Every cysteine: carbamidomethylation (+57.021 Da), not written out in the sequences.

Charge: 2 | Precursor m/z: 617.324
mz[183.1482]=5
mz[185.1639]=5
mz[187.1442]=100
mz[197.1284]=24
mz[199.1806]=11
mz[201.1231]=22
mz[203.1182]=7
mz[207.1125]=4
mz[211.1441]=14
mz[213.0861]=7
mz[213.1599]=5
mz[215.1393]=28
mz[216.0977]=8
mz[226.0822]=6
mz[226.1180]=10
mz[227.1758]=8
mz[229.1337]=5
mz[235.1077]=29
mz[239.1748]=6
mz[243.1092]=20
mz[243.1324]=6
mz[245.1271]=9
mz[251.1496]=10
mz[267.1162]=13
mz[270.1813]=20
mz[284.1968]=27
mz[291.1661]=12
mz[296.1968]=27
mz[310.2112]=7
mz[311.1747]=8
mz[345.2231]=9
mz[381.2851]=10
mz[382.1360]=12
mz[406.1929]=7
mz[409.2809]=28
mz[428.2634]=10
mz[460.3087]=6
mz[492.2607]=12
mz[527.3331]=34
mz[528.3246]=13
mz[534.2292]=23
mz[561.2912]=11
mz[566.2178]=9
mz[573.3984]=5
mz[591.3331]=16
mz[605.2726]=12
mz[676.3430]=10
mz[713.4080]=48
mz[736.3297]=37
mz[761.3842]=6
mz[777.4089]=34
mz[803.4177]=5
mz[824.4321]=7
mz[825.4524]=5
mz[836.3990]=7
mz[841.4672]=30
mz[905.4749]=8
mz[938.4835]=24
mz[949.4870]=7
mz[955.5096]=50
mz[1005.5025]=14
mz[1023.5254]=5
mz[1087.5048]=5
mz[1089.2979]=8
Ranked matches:
* TLNQWVM(+15.99)GIR (99%)
Backbone bonds with an ion: 6 of 9
Protein: Amyloid beta A4 precursor protein-binding family B member 1-interacting protein (APBB1IP, Q7Z5R6)
Neutral mass: 1232.633 Da
Interpreted peaks:
345.2231  y3 +GIR
492.2607  y4 +M(+15.99)
591.3331  y5 +V
777.4089  y6 +W
905.4749  y7 +Q
215.1393  b2 +TL
428.2634  y4-CH4SO
527.3331  y5-CH4SO
713.4080  y6-CH4SO
841.4672  y7-CH4SO
955.5096  y8-CH4SO
197.1284  b2-H2O
311.1747  b3-H2O
187.1442  a2

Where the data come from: Sample from Homo sapiens. The peptides result from digestion with trypsin. Measured on Q Exactive. Note that fragments of known charge are reported as if singly charged.